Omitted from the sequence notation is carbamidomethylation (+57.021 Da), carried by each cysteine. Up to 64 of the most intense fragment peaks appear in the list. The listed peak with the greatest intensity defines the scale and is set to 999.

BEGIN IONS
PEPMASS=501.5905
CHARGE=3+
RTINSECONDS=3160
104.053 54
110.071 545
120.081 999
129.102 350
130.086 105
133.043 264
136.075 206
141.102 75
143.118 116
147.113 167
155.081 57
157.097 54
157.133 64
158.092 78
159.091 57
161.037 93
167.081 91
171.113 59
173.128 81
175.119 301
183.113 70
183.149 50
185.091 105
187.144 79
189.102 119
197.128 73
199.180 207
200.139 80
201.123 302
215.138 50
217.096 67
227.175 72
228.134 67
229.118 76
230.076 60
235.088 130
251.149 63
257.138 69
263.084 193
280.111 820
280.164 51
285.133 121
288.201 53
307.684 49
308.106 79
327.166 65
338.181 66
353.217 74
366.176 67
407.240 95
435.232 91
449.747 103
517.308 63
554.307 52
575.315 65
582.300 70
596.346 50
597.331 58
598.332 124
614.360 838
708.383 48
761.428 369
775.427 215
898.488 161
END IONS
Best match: CFPSLHFPTQLR (firm)
Monoisotopic mass: 1501.7500 Da; Precursor mass error: -0.2 ppm
What each peak is: 120.081 [F immonium], 614.360 [y5+], 280.111 [a2+], 110.071 [H immonium], 761.428 [y6+], 201.123 [int SL], 175.119 [y1+], 133.043 [a1+], 898.488 [y7+], 598.332 [y10++], 285.133 [int HF], 185.091 [int PS], 449.747 [y7++], 435.232 [int PSLH], 167.081 [int PS-H2O], 173.128 [int SL-CO], 308.106 [b2+], 158.092 [y1-NH3+], 183.113 [int SL-H2O], 582.300 [int PSLHF], 257.138 [int HF-CO], 338.181 [int SLH], 327.166 [int PTQ], 517.308 [y4+], 251.149 [int LH], 597.331 [y5-NH3+], 157.097 [int PS-CO], 288.201 [y2+], 596.346 [y5-H2O+], 307.684 [y5++]

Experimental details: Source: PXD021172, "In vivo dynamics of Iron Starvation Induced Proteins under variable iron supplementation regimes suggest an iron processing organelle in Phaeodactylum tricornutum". Material from Phaeodactylum tricornutum was analysed. Conditions of this sample: material: cells. Proteolysis: trypsin. Mass spectrometer used: Q Exactive Plus.